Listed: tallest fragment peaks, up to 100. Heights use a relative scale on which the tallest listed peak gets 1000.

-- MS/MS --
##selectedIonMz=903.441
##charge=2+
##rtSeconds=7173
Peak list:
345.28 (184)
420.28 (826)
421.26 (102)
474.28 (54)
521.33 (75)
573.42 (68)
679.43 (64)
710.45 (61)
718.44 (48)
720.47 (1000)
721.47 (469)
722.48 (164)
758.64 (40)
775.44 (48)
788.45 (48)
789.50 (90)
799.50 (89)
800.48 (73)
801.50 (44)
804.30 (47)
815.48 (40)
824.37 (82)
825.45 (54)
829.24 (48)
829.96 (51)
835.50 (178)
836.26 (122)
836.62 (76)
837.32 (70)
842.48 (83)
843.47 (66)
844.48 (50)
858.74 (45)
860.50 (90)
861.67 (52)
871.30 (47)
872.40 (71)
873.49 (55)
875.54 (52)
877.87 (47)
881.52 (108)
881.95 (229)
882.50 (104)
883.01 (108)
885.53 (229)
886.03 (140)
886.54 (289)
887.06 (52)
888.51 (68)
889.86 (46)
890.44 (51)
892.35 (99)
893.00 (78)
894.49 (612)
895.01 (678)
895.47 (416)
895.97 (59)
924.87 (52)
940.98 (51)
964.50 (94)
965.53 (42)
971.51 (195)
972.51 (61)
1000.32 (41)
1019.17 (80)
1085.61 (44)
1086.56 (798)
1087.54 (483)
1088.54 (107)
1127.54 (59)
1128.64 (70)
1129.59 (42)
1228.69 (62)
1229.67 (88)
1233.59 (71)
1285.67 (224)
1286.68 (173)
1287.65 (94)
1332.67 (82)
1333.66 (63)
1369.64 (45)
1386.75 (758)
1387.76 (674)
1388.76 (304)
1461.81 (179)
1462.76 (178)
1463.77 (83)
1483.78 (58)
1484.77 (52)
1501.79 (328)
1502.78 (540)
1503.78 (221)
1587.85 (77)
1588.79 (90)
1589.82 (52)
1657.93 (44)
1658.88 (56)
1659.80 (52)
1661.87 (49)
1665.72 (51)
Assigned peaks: y3 (345.28), y4 (474.28), y5 (573.42), y6 (720.47), y7 (835.50), y8 (964.50), y9 (1127.54), y10 (1228.69), y11 (1285.67), y12 (1386.75), b1 (420.28), b2 (521.33), b4 (679.43), b5 (842.48), b6 (971.51), b7 (1086.56), b8 (1233.59), b9 (1332.67), b10 (1461.81), y12-NH3 (1369.64), b5-H2O (824.37), p-H2O^2+ (894.49), b1 M+1 (421.26), y6 M+1 (721.47), y8 M+1 (965.53), b6 M+1 (972.51), b7 M+1 (1087.54), y11 M+1 (1286.68), b9 M+1 (1333.66), y12 M+1 (1387.76), b10 M+1 (1462.76)
Proposed sequence: (+304.21)-DTGTYEDFVEGLR
Confidence: 0.99
Alternative assignments: none found
Mods: an iTRAQ 8-plex tag on the N-terminus
Elemental formula: C72[13C]7H120N19[15N]O28
Matched intensity: 53%
Backbone bonds with an ion: 10 of 12
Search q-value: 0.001
From protein: Myosin light chain 3 (Myl3, P16409)
Location: 131-143
Species: Rattus norvegicus
Stretches of unproven order: G11-R13

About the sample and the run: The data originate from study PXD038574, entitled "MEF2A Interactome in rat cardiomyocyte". In terms of species, the sample is from Rattus norvegicus. Recorded for this sample: strain: Sprague Dawley; material: primary neonatal cardiomyocytes; treatment: anti-Flag immunoprecipitation; medium: DMEM/F12 with 10% fetal bovine serum; mixed conditions: 3 Flag-MEF2A transfected and 3 non-transfected control IPs. Digestion enzyme: trypsin. Tandem mass spectra were obtained on Orbitrap Fusion by means of CID fragmentation. Fragment tolerance: 0.5 m/z.